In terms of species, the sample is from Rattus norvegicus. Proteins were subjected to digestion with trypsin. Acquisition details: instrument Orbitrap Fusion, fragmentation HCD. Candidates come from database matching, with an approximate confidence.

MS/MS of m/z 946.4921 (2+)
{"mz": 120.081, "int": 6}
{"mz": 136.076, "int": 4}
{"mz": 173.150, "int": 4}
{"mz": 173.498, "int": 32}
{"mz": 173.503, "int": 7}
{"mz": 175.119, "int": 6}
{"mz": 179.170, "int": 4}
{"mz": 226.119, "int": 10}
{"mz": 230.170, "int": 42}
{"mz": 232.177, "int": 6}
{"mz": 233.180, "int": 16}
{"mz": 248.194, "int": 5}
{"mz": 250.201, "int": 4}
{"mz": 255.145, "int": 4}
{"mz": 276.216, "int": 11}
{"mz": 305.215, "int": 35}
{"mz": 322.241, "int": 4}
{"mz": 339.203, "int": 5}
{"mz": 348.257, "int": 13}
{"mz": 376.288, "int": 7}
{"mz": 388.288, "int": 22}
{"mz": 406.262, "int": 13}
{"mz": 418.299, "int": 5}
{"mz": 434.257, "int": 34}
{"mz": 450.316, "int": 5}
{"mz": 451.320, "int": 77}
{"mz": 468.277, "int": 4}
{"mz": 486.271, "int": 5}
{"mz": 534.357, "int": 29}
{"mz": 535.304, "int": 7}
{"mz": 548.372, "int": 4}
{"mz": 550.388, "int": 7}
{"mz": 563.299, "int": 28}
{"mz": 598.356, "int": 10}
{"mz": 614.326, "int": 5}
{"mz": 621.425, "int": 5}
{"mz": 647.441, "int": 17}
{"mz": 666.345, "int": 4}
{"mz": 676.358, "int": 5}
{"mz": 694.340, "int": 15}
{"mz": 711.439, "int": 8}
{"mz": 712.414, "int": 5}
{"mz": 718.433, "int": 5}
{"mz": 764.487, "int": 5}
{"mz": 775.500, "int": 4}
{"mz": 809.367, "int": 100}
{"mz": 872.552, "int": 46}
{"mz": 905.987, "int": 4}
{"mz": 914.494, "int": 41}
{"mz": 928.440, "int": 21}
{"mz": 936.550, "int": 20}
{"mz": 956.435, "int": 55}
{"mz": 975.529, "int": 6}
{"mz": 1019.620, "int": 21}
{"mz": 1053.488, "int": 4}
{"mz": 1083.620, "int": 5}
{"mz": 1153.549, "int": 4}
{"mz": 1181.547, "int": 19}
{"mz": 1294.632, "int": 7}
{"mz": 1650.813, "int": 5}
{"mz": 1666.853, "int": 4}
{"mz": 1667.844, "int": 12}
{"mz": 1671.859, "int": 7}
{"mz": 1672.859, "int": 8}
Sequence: (tmtpro)-EEMDFPQLM(ox)K(tmtpro) [0.99]
Chemical formula: C71[13C]14H136N14[15N]4O25S2
Theoretical neutral mass: 1890.9717 Da
Precursor error: -1.1 ppm
Share of listed intensity explained: 69%
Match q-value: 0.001
Measured neutral mass: 1890.970 Da
Residues the ladder does not order: none
Peaks accounted for: {"y1": 451.32, "y2": 598.36, "y3": 711.44, "y5": 936.55, "y6": 1083.62, "b1": 434.26, "b2": 563.30, "b3": 694.34, "b4": 809.37, "b5": 956.44, "b6": 1053.49, "b7": 1181.55, "b8": 1294.63, "y2-CH4SO": 534.36, "y3-CH4SO": 647.44, "y4-CH4SO": 775.50, "y5-CH4SO": 872.55, "y6-CH4SO": 1019.62, "a1": 406.26, "a2": 535.30, "a3": 666.35, "a5": 928.44, "a7": 1153.55, "precursor-CH4SO^2": 914.49, "PQ internal": 226.12, "PQL internal": 339.20, "FPQL internal": 486.27, "Imm-F": 120.08, "whole tag": 305.22}